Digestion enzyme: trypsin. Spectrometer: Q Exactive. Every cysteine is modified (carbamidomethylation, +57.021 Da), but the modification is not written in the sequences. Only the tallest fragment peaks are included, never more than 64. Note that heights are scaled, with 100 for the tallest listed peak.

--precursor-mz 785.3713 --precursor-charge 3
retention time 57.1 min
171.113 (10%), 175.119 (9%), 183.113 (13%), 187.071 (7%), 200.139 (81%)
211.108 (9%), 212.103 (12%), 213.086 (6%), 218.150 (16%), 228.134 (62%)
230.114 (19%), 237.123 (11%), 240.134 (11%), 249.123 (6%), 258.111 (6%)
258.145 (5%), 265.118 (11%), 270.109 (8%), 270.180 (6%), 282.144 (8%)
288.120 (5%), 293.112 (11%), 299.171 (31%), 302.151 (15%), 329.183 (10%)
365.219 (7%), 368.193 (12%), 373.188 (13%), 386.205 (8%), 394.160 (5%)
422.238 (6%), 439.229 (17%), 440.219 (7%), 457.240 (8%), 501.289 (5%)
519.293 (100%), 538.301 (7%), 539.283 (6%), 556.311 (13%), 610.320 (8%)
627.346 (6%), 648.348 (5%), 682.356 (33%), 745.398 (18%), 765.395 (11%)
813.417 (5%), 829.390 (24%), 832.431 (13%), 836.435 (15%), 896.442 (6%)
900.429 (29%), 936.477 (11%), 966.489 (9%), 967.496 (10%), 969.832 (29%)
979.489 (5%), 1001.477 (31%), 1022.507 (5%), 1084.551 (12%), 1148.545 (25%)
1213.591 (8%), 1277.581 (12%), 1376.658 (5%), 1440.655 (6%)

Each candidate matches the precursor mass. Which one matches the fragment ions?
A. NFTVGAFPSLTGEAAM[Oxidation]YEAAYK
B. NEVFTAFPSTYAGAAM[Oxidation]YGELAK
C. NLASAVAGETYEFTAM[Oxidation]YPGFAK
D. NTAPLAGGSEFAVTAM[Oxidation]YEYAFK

The answer is C.

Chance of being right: 99%
Fragment assignments: y2 218.150, y3 365.219, y3^2 183.113, y4 422.238, y5 519.293, y6 682.356, y7 829.390, y8 900.429, y9 1001.477, y10 1148.545, y11 1277.581, y12 1440.655, b2 228.134, b3 299.171, b4 386.205, b5 457.240, b6 556.311, b7 627.346, b9 813.417, y7-64 765.395, y8-64 836.435, y10-64 1084.551, y11-64 1213.591, y12-64 1376.658, b2-17 211.108, b3-17 282.144, b4-18 368.193, b5-18 439.229, b5-17 440.219, b6-18 538.301, b6-17 539.283, b7-17 610.320, b10-18 896.442, a2 200.139, internal AV 171.113, internal GE 187.071, internal ASA-18 212.103, internal ASA 230.114, internal TY-28 237.123, internal SAV-18 240.134, internal FT 249.123, internal AGE 258.111, internal SAV 258.145, internal TY 265.118, internal GET-18 270.109, internal GET 288.120, internal YE 293.112, internal PGF 302.151, internal ASAV 329.183, internal PGFA 373.188, internal ETY 394.160